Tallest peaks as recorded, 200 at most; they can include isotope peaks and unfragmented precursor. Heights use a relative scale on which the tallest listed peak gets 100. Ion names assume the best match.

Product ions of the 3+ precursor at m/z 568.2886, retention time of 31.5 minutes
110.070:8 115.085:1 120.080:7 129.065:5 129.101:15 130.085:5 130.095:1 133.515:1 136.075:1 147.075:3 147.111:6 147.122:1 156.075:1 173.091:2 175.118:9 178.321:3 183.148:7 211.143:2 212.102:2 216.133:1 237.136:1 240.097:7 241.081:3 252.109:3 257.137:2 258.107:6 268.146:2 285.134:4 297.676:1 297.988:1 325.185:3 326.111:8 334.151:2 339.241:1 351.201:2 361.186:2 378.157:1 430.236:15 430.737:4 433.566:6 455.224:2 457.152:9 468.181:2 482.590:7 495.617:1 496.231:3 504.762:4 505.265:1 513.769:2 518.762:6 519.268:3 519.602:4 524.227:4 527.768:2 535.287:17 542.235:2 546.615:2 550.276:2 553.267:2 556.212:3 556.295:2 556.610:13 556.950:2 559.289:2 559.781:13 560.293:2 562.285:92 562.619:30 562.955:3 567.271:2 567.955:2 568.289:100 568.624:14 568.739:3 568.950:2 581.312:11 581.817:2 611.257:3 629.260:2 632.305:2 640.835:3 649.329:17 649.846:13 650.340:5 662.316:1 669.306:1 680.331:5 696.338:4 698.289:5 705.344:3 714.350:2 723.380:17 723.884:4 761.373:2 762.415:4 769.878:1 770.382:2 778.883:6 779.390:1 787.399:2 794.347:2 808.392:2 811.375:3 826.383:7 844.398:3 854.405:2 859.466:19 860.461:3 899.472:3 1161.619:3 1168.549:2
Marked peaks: {"147.11": "y1", "351.20": "y3", "535.29": "y5", "268.15": "y5(2+)", "649.33": "y6", "762.42": "y7", "859.47": "y8", "430.24": "y8(2+)", "1161.62": "y11", "581.31": "y11(2+)", "649.85": "y12(2+)", "433.57": "y12(3+)", "723.38": "y13(2+)", "482.59": "y13(3+)", "787.40": "y14(2+)", "258.11": "b2", "542.24": "b4", "629.26": "b5", "844.40": "b7", "527.77": "b9(2+)", "705.34": "b13(2+)", "778.88": "b14(2+)", "129.10": "y1-H2O", "130.09": "y1-NH3", "632.31": "y6-NH3", "640.84": "y12-H2O(2+)", "240.10": "b2-H2O", "241.08": "b2-NH3", "524.23": "b4-H2O", "611.26": "b5-H2O", "698.29": "b6-H2O", "826.38": "b7-H2O", "518.76": "b9-H2O(2+)", "696.34": "b13-H2O(2+)", "769.88": "b14-H2O(2+)", "562.29": "prec-H2O(3+)", "568.29": "prec(3+)", "183.15": "internal PI-CO", "211.14": "internal PI", "212.10": "internal NP", "216.13": "internal SK", "257.14": "internal FH-CO", "285.13": "internal FH", "325.19": "internal PIN", "339.24": "internal KPI", "110.07": "imm(H)", "120.08": "imm(F)", "430.74": "y8(2+) isotope", "519.27": "b9-H2O(2+) isotope", "562.62": "prec-H2O(3+) isotope", "562.96": "prec-H2O(3+) 2nd isotope", "568.62": "prec(3+) isotope", "581.82": "y11(2+) isotope", "723.88": "y13(2+) isotope", "770.38": "b14-H2O(2+) isotope", "779.39": "b14(2+) isotope", "860.46": "y8 isotope"}
Likeliest peptide: EQFHSSKPINPSGFK
Match confidence: 99%
Runners-up: none close
PTMs: none | Calculated mass: 1701.8475 Da | Mass error: -2.1 ppm | Matched intensity: 77% | Bond coverage: 12 of 14 | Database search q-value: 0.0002

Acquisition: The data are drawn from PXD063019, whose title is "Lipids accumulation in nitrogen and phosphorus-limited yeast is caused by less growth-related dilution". The study covers Yarrowia lipolytica and Rhodotorula toruloides. Digestion protease: trypsin. Method used for fragmentation: HCD.